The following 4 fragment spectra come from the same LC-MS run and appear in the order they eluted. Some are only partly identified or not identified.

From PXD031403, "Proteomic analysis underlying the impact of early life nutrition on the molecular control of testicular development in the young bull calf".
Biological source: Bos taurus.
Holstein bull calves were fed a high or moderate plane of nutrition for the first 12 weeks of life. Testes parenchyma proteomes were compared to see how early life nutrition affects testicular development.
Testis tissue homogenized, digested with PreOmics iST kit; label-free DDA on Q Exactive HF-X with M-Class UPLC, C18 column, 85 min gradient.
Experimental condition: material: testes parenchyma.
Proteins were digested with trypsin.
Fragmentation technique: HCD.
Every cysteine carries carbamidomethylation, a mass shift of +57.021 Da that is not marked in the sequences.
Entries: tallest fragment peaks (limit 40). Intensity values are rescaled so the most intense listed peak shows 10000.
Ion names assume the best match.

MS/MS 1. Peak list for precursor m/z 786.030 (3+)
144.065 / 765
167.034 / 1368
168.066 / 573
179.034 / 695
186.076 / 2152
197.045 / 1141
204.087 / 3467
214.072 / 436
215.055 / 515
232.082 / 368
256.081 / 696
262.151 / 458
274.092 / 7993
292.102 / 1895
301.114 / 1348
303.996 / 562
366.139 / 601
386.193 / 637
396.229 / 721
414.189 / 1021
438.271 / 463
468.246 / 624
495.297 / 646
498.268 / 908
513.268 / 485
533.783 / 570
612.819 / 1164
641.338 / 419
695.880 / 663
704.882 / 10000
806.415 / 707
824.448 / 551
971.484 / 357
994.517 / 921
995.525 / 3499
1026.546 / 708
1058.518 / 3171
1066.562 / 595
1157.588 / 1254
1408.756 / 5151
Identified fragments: none made
Top candidate: unknown
Neutral mass: 2355.068 Da

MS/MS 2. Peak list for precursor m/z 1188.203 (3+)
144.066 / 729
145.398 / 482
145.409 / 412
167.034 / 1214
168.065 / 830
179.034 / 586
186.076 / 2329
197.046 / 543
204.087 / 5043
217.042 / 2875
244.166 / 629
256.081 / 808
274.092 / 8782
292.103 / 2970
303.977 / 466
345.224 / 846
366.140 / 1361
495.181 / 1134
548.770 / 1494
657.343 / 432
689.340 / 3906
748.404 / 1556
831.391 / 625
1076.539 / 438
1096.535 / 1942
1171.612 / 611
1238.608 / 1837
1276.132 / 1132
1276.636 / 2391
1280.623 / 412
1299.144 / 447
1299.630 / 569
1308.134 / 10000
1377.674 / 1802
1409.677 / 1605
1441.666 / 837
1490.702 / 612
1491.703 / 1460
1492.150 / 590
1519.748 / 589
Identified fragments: none made
Top candidate: no confident match
Neutral mass: 3561.587 Da

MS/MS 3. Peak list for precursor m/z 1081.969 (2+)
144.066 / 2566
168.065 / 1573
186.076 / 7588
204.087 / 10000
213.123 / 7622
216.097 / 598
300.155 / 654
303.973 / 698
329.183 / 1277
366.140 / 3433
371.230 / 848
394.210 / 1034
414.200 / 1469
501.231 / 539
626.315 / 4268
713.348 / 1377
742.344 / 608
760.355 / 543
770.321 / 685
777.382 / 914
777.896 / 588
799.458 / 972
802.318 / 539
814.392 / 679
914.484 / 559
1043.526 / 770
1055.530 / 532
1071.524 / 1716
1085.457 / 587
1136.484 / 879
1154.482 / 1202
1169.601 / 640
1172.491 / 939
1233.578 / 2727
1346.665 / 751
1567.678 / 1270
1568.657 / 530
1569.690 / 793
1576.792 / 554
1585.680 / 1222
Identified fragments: none made
Top candidate: unidentified
Neutral mass: 2161.923 Da

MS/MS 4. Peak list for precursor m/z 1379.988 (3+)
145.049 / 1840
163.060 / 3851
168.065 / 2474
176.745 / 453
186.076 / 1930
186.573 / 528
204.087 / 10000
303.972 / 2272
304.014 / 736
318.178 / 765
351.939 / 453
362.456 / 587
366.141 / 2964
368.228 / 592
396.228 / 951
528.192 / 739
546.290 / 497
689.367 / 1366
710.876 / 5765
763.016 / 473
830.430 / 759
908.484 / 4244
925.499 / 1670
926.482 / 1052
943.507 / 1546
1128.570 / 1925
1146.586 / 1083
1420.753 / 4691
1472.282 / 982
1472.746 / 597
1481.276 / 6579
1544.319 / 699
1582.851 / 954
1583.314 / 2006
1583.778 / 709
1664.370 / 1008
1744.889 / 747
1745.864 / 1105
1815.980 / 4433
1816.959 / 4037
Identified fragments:
mz,ion
168.065,HexNAc-2H2O oxonium
186.076,HexNAc-H2O oxonium
204.087,HexNAc oxonium
318.178,y3
366.141,HexHexNAc oxonium
396.228,int IPQG
528.192,Hex2HexNAc oxonium
546.290,y5
710.876,y13^2+
830.430,b8
908.484,y17^2+
925.499,b9-H2O
926.482,b9-NH3
943.507,b9
1420.753,y13
1481.276,Y1^2+
1744.889,Y4^2+
1815.980,y17
1816.959,b18-NH3
Top candidate: IADTN(HexNAc2Hex6)ITTIPQGLPPSLTELHLDGNK as its M+1 isotope, 0.90
Elemental formula: C173H286N34O81
Calculated monoisotopic mass: 4135.9306 Da
Intensity explained: 70%
Cleavages seen: 5 of 25
Protein's organism: Bos taurus
Neutral mass: 4136.942 Da (M+1 peak)